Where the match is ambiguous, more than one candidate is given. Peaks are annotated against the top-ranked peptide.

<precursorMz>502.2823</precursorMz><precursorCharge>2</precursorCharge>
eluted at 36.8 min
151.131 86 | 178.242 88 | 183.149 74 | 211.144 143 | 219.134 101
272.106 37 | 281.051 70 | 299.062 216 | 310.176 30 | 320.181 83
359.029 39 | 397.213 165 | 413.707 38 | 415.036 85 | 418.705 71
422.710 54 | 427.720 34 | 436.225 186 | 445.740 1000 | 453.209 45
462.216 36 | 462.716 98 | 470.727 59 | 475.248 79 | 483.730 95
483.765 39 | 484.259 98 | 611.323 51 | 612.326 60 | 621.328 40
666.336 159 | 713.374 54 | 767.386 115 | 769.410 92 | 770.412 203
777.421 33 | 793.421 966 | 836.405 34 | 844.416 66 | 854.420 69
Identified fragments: 183.149 (a(2)), 211.144 (b(2)), 219.134 (y(2)), 397.213 (y(7)++), 445.740 (y(8)++), 793.421 (y(7))
Leading candidate: IPPYSRASL (strong, 90%)
Modified residues: none | Chemical formula: C46H74N12O13 | Monoisotopic mass: 1002.5498 Da | Mass error: +0.2 ppm | Share of listed intensity explained: 48% | Cleavages seen: 3 of 8 | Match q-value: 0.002 | Protein match: Voltage-gated potassium channel subunit beta-2 (KCNAB2, Q13303) | Measured neutral mass: 1002.550 Da | Residues whose order the peaks leave open: P3-A7, S8-L9

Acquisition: This sample is of Homo sapiens origin. The sample: material: CD34-enriched hematopoietic progenitor cells from mobilized blood; clinical group: benign (no hematological malignancy); extract: HLA class I peptides (W6/32 immunoaffinity); method: nano-LC-MS/MS, Orbitrap Fusion Lumos, CID, positive. No protease digestion was performed before the peptides were measured. Fragmentation by CID.